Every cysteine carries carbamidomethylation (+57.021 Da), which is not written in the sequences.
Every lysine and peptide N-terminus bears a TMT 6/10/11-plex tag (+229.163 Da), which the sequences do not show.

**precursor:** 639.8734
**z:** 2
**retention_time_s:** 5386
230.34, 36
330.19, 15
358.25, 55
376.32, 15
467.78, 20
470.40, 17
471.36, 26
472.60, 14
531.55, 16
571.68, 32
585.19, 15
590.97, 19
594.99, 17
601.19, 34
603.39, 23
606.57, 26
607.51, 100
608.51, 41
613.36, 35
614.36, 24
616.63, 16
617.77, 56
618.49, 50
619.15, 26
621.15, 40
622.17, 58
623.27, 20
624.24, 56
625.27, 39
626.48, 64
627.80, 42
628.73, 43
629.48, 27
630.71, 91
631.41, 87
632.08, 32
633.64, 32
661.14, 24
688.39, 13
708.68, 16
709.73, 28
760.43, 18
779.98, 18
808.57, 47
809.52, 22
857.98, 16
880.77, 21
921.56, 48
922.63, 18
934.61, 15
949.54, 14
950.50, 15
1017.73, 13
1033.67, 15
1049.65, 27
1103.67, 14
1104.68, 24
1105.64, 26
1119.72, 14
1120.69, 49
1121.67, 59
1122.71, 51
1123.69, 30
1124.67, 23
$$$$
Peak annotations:
y7 808.57
y8 +I 921.56
b1 +Q 358.25
b2 +I 471.36
b3 +F 618.49
b6 +TNT 934.61
b7 +V 1033.67
b8 +A 1104.68
a1 330.19
precursor-18(2+) 630.71
y7 iso1 809.52
y8 iso1 922.63
Proposed peptide: QIFTNTVAR, secure, 98%
Mass error: +2.2 ppm
Explained intensity: 21%
Bonds covered: 6 of 8
Source protein: A-kinase anchor protein 11 (AKAP11, Q9UKA4)
Protein's organism: Homo sapiens
Order not fixed by the main ion series: T4-T6

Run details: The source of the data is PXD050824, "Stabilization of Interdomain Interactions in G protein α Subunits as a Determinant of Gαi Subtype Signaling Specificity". Sampled organism(s): Homo sapiens. Digestion of the proteins employed trypsin. Instrument and fragmentation method: Orbitrap Fusion, CID. Fragment tolerance: 0.5 m/z.